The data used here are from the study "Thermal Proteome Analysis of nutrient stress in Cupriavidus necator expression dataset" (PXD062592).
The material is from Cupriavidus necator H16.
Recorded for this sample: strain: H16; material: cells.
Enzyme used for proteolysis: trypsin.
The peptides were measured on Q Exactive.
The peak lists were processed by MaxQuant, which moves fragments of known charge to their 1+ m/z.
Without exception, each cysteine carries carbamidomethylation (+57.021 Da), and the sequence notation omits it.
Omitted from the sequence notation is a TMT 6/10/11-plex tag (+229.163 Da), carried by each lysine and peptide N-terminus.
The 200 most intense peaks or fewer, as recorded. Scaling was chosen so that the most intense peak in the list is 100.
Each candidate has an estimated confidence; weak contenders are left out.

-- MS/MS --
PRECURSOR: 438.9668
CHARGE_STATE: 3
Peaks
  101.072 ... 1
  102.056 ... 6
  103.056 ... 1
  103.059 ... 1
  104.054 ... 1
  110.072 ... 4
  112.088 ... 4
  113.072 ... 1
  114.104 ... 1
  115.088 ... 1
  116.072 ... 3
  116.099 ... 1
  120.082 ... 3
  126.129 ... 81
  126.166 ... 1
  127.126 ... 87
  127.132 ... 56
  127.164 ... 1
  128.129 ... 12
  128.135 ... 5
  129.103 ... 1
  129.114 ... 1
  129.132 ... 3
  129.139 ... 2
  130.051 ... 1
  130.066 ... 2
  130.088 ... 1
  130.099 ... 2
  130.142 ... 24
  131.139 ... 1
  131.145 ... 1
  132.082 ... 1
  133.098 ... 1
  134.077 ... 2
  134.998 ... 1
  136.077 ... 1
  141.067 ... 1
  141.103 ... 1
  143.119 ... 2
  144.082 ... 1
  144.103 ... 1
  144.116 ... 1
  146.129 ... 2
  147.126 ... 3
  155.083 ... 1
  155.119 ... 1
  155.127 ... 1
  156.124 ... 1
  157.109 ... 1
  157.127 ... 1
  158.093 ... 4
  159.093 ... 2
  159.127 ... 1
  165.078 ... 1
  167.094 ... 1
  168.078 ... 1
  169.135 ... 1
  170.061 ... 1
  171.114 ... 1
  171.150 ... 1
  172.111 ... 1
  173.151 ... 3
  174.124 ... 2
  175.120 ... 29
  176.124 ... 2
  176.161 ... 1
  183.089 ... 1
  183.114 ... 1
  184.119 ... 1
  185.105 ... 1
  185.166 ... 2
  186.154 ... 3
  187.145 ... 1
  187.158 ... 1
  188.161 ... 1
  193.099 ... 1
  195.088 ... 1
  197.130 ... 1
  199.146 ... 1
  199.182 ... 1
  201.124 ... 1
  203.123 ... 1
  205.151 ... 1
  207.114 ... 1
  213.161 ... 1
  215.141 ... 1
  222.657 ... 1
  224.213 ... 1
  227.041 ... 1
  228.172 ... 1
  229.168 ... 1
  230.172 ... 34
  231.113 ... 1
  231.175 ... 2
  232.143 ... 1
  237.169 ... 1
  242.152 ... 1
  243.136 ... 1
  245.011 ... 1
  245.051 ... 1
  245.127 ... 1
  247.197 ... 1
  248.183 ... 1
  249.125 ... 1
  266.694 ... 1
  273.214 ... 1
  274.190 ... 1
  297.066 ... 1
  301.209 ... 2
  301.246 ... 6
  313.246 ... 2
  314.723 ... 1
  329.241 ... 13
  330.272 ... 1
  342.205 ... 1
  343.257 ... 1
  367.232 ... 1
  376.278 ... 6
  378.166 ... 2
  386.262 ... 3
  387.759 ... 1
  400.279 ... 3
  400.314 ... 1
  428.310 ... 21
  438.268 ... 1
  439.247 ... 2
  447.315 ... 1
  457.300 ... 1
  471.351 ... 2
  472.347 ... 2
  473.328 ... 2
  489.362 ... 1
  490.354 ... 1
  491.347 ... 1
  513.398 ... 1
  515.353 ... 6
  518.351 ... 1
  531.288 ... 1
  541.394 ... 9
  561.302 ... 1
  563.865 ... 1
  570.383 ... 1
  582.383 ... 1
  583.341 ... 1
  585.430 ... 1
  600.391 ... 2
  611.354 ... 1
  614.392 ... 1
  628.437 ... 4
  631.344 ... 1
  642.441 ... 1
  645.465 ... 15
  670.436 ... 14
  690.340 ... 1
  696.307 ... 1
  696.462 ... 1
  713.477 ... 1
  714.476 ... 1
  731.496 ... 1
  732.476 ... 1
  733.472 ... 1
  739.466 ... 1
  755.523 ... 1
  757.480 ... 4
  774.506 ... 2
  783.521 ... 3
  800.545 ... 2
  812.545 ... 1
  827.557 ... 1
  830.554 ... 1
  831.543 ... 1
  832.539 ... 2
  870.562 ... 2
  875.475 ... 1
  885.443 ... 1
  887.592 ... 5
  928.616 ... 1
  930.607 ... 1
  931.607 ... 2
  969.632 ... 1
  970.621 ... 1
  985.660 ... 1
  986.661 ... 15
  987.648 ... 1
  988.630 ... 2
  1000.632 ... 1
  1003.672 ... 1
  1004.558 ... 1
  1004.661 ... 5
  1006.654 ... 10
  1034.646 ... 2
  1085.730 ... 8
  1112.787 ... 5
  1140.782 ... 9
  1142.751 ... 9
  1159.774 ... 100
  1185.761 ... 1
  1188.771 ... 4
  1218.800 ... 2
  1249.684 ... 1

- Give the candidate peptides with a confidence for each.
  VVIELKR (confidence 0.99)

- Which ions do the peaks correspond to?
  [(175.120, "y1"), (266.694, "y2^2"), (645.465, "y3"), (774.506, "y4"), (387.759, "y4^2"), (887.592, "y5"), (986.661, "y6"), (329.241, "b1"), (428.310, "b2"), (541.394, "b3"), (670.436, "b4"), (783.521, "b5"), (1140.782, "b6"), (157.109, "y1-H2O"), (158.093, "y1-NH3"), (515.353, "y2-NH3"), (628.437, "y3-NH3"), (314.723, "y3-NH3^2"), (757.480, "y4-NH3"), (870.562, "y5-NH3"), (969.632, "y6-NH3"), (301.246, "a1"), (400.314, "a2"), (513.398, "a3"), (642.441, "a4"), (755.523, "a5"), (1112.787, "a6"), (342.205, "int VIE"), (582.383, "int ELK-H2O"), (600.391, "int ELK"), (713.477, "int IELK"), (102.056, "imm E"), (112.088, "imm R-NH3"), (129.114, "imm R"), (230.172, "cleaved tag"), (126.129, "reporter ion"), (127.126, "reporter ion"), (127.132, "reporter ion"), (128.129, "reporter ion"), (128.135, "reporter ion"), (129.132, "reporter ion"), (129.139, "reporter ion"), (130.142, "reporter ion"), (131.139, "reporter ion"), (131.145, "reporter ion"), (103.059, "imm E M+1"), (176.124, "y1 M+1"), (231.175, "cleaved tag M+1")]

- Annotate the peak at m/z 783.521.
  It is b5 at m/z 783.521: the first 5 residues (VVIEL), charge 1+.

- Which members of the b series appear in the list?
  b1, b2, b3, b4, b5 and b6.

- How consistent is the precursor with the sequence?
  The expected m/z is 438.9673, making the error -1.1 ppm.

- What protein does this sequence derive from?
  DNA gyrase subunit A (gyrA, Q0KDI5), residues 303 to 309.